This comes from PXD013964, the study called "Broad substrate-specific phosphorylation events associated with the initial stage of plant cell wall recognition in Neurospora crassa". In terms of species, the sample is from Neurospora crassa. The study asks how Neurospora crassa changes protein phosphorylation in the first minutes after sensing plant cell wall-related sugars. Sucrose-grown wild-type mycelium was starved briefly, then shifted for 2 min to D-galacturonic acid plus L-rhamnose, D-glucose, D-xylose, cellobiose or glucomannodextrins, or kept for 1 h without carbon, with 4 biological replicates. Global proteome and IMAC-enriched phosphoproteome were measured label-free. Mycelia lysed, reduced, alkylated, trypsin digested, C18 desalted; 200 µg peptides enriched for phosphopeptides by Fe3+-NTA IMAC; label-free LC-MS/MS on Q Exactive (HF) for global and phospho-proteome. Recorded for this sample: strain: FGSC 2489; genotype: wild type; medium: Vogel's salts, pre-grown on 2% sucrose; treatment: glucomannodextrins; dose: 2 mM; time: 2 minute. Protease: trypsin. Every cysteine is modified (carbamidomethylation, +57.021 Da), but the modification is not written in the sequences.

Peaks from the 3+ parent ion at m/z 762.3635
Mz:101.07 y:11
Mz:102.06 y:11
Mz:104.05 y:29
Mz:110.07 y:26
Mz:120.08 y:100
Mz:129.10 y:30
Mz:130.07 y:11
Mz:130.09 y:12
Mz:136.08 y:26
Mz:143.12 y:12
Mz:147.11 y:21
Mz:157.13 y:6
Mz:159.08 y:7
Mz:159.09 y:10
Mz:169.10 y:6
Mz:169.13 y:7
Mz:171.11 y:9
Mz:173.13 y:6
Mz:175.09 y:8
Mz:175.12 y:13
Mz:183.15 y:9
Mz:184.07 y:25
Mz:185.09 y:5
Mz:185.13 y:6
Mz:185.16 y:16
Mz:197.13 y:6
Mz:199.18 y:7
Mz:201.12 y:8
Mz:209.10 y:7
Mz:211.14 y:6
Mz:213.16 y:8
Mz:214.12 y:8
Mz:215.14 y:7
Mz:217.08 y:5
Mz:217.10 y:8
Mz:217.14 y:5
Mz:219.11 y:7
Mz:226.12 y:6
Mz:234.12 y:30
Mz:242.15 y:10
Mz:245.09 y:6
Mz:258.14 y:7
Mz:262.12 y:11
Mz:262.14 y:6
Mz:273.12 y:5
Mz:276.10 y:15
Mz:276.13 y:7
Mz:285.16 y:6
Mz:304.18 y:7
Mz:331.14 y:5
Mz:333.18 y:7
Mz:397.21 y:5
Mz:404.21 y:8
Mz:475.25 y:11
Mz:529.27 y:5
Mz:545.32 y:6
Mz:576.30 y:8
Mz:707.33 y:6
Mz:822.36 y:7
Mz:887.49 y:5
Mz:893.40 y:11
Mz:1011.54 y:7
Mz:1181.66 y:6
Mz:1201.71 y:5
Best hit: VLQSAFGALMASSEADMTAAADK - 0.99
Modified residues: none; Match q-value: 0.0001; Taxon: Neurospora crassa; Observed mass: 2284.069 Da
What each peak is:
mz,ion
147.11,y1
262.14,y2
333.18,y3
404.21,y4
475.25,y5
576.30,y6
707.33,y7
822.36,y8
893.40,y9
213.16,b2
887.49,b9
129.10,y1-H2O
130.09,y1-NH3
185.16,a2
214.12,int AAA
242.15,int GAL
276.13,int AFG
101.07,imm(Q)
102.06,imm(E)
104.05,imm(M)
120.08,imm(F)